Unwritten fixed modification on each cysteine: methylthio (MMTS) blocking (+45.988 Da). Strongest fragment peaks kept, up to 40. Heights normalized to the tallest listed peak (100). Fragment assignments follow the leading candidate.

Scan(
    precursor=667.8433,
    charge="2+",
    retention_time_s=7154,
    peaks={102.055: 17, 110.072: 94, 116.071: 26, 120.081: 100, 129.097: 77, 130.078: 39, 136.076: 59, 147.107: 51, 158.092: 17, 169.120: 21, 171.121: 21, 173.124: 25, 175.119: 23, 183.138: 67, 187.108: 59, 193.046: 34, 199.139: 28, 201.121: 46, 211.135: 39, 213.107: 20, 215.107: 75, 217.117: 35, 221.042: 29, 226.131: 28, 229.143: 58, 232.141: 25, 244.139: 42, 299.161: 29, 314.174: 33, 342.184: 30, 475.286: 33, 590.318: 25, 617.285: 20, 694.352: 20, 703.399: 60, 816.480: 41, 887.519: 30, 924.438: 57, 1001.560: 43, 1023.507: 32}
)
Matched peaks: 475.286: y5, 590.318: y6 +D, 703.399: y7 +L, 816.480: y8 +I, 887.519: y9 +A, 1001.560: y10 +N, 221.042: b2 +AC, 201.121: y2-NH3, 193.046: a2
Call: ACINAILDGSIAK 0.99
PTMs: only the fixed ones; Molecular formula: C56H99N15O18S2; Calculated monoisotopic mass: 1333.6734 Da; Share of listed intensity explained: 21%; Bonds covered: 7 of 12; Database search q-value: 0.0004; Protein match: Phosphoenolpyruvate carboxykinase (ATP) (pckA, A8FLY1); Location: 441-453; Species: Campylobacter jejuni; Precursor neutral mass: 1333.672 Da

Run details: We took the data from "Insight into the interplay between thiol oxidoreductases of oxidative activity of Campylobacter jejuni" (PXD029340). The sample is from Campylobacter jejuni subsp. jejuni 81116. The study characterises the oxidative Dsb disulfide-bond system of Campylobacter jejuni, combining structural and biochemical work on two monomeric DsbA proteins. Comparative proteomics of periplasmic extracts compared wild-type cells with a double mutant lacking DsbA1 and C8J_1298, with three biological replicates each, to identify Dsb substrates. Sample conditions: strain: 81116; genome: CP000814; material: cells; extract: periplasmic proteins (osmotic shock, TCA precipitation); medium: BHI with 5% fetal bovine serum; time: 16-18 h; setting: microaerobic, 37 °C. The enzyme used for digestion was trypsin. Tandem mass spectra were obtained on Q Exactive.